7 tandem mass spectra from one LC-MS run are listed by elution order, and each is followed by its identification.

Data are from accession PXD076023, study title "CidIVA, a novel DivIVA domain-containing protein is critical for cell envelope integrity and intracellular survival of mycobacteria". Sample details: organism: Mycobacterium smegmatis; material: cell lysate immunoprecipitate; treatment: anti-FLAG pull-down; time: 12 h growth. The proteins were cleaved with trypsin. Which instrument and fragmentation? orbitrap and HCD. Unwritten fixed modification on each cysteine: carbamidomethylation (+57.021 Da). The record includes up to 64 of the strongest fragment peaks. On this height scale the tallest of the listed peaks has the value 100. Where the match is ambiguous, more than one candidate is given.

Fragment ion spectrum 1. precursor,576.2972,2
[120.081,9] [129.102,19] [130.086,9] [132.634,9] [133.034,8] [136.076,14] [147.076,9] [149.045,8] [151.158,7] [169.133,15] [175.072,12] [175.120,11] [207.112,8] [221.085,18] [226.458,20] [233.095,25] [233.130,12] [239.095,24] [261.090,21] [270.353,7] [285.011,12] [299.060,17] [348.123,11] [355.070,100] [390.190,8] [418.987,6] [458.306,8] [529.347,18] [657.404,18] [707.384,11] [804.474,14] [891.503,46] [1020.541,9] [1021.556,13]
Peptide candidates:
- MESFQALVAR	near certain
Precursor error: -0.5 ppm; Order not shown by the fragments: L7-A9
What each peak is:
120.08	F immonium
175.12	y1
233.10	a2
261.09	b2
348.12	b3
458.31	y4
529.35	y5
657.40	y6
804.47	y7
891.50	y8
1020.54	y9

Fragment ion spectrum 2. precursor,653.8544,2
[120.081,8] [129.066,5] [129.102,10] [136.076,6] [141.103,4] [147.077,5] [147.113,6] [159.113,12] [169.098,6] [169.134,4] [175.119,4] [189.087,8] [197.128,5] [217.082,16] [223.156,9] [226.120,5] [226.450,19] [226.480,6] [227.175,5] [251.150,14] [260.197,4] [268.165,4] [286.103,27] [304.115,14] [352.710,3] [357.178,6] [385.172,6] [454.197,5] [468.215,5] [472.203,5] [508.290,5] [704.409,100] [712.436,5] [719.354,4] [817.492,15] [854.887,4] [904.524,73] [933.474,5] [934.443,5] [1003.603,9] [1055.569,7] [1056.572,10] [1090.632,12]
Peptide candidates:
- TDSVSLPVAYVR	near certain
Precursor error: +1.1 ppm; Order not shown by the fragments: T1-D2, P7-V8, A9-V11
What each peak is:
136.08	Y immonium
169.13	PV-CO internal
175.12	y1
189.09	a2
197.13	PV internal
217.08	b2
268.17	PVA internal
286.10	b3-H2O
304.12	b3
352.71	y6^2
385.17	b4-H2O
472.20	b5-H2O
508.29	y4
704.41	y6
817.49	y7
904.52	y8
1003.60	y9
1090.63	y10

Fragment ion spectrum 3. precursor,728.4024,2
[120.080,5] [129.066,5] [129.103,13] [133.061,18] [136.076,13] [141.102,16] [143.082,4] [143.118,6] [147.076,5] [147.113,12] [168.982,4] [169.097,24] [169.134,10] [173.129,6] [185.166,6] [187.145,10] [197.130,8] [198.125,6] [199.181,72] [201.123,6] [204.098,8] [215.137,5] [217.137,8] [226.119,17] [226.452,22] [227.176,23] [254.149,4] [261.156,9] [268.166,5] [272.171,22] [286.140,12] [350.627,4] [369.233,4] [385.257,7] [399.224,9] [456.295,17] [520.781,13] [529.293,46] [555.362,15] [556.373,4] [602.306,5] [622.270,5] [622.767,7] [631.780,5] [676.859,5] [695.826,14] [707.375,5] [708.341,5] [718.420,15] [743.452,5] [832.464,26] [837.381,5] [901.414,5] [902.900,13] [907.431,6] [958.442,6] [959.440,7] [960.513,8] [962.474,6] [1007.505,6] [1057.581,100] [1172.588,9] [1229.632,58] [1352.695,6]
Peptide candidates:
- LIGDPQNYVALPR	near certain
Precursor error: +1.4 ppm; Order not shown by the fragments: P12-R13
What each peak is:
136.08	Y immonium
198.13	PQ-CO internal
199.18	a2
226.12	PQ internal
227.18	b2
272.17	y2
286.14	IGD internal
385.26	y3
399.22	b4
456.30	y4
520.78	y9-NH3^2
529.29	y9^2
555.36	y5
718.42	y6
832.46	y7
960.51	y8
1057.58	y9
1172.59	y10
1229.63	y11

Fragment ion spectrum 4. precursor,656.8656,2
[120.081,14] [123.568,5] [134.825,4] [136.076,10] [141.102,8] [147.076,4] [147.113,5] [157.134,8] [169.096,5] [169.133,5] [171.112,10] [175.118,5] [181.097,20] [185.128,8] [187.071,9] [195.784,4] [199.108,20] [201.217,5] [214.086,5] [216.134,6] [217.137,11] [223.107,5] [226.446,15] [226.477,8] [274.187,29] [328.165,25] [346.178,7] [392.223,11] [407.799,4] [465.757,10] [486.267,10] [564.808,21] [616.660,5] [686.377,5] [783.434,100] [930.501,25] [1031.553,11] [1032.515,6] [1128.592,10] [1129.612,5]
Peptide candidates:
- IAPTFPSLPDVR	near certain
Precursor error: -1.6 ppm; Order not shown by the fragments: I1-A2, S7-L8, P9-D10
What each peak is:
120.08	F immonium
141.10	AP-CO internal
157.13	a2
169.10	AP internal
171.11	PT-CO internal
175.12	y1
181.10	PT-H2O internal
185.13	b2
199.11	PT internal
274.19	y2
328.17	PTF-H2O internal
346.18	PTF internal
392.22	y7^2
465.76	y8^2
486.27	y4
564.81	y10^2
686.38	y6
783.43	y7
930.50	y8
1031.55	y9
1128.59	y10

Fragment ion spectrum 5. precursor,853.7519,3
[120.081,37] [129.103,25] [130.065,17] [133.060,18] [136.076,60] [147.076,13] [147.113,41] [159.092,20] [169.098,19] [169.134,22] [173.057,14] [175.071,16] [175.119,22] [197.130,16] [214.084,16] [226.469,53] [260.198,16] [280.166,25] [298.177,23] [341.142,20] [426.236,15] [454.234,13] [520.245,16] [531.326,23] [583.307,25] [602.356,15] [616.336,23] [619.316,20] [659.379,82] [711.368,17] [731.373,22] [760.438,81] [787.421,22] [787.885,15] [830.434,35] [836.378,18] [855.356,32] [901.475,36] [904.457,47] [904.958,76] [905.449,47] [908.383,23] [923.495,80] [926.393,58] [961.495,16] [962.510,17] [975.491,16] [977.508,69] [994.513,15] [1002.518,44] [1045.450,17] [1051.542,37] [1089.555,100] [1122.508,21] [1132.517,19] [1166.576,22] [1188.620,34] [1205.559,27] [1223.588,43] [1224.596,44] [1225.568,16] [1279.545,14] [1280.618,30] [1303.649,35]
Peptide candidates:
- TGSDTM[+15.9949]FVAPVTIGDGAYTGAGTVVR	near certain
Precursor error: +0.6 ppm; Order not shown by the fragments: T1-V8, P10-V11, T12-I13, G22-V25
What each peak is:
120.08	F immonium
136.08	Y immonium
175.12	y1
280.17	PVT-H2O internal
298.18	PVT internal
531.33	y5
583.31	PVTIGD internal
602.36	y6
659.38	y7
760.44	y8
855.36	b8
908.38	b9-H2O
923.50	y9
926.39	b9
977.51	y10-NH3
994.51	y10
1051.54	y11
1122.51	b11
1166.58	y12
1205.56	b12-H2O
1223.59	y13
1224.60	y13 13C

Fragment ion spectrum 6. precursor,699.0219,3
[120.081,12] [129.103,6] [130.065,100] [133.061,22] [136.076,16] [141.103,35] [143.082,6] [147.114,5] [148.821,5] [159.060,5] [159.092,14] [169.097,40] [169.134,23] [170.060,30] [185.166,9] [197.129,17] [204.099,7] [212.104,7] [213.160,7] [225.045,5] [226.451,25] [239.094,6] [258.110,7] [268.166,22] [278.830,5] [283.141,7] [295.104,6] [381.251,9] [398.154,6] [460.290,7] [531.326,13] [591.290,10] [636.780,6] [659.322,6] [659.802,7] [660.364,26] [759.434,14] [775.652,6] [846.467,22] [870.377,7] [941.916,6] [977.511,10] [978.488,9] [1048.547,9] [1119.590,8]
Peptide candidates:
- EGAAIGTAGFTAAMSVEAITAR	very likely
Precursor error: +1.1 ppm; Order not shown by the fragments: E1-A3, A4-T11, I19-R22
What each peak is:
120.08	F immonium
258.11	b3
460.29	y4
531.33	y5
660.36	y6
759.43	y7
846.47	y8
977.51	y9
1048.55	y10
1119.59	y11

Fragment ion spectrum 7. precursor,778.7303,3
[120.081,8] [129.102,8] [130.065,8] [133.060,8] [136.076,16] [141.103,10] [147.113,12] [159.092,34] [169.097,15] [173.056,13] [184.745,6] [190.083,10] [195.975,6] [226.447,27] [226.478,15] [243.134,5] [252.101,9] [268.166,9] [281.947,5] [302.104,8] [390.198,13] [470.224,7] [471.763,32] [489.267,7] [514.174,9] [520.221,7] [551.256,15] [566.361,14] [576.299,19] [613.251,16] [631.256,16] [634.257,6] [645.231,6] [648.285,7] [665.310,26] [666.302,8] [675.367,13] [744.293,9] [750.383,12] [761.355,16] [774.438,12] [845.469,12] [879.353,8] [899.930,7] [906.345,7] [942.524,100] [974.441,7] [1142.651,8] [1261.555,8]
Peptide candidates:
- ETDEGVFTLEASLPAVVSVNEK	very likely
Precursor error: +2.2 ppm; Order not shown by the fragments: E1-V6, F7-A11, S12-L13, N20-E21
What each peak is:
120.08	F immonium
129.10	y1-H2O
141.10	PA-CO internal
147.11	y1
169.10	PA internal
243.13	LE internal
268.17	PAV internal
390.20	y3
471.76	y9^2
489.27	y4
514.17	b5-H2O
576.30	y5
613.25	b6-H2O
631.26	b6
675.37	y6
774.44	y7
845.47	y8
942.52	y9
974.44	b9-H2O
1142.65	y11
1261.56	b12-H2O